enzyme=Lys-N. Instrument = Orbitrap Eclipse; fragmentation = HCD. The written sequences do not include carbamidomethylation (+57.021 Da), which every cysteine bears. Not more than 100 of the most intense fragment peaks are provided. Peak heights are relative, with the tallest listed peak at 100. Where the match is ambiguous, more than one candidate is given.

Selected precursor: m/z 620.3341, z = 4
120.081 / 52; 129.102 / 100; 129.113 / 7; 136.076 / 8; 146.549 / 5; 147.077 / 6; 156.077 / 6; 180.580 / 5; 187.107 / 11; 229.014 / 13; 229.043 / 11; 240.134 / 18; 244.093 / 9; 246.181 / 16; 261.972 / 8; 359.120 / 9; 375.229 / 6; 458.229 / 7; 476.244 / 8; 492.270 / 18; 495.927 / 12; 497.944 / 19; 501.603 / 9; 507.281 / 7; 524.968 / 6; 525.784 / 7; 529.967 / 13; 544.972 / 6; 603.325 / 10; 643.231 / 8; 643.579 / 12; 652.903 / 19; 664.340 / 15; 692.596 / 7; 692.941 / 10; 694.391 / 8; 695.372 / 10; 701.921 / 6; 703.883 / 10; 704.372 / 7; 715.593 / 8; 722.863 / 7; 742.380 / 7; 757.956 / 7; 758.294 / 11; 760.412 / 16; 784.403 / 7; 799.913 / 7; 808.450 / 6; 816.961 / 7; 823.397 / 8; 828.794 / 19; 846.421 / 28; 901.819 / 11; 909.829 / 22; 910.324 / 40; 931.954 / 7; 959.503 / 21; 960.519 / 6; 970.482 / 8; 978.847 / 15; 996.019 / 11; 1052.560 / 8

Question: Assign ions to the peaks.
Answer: y2 246.181, internal NED 359.120, y3 375.229, b8^2 476.244, b13^3 507.281, b9^2 525.784, b14^3 544.972, y5 603.325, b17^3 664.340, b6 694.391, b12-NH3^2 695.372, b12^2 703.883, b13^2 760.412, b14-NH3^2 808.450, b14^2 816.961, y7 846.421, y8 959.503, b17^2 996.019, b18^2 1052.560

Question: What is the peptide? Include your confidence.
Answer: KVSELHQEVKNNLLNEDLEKV
Confidence: 99%

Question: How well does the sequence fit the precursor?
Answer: Theoretical m/z = 620.3354, thus error = -2.1 ppm.

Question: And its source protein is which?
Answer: Protein kinase C and casein kinase substrate in neurons protein 1 (PACSIN1, Q9BY11), residues 93 to 113.

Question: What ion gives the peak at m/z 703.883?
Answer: The peak at m/z 703.883 is assigned to b12^2, which represents the first 12 residues (KVSELHQEVKNN), charge 2+.

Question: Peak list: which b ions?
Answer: b6, b8, b9, b12, b13, b14, b17 and b18.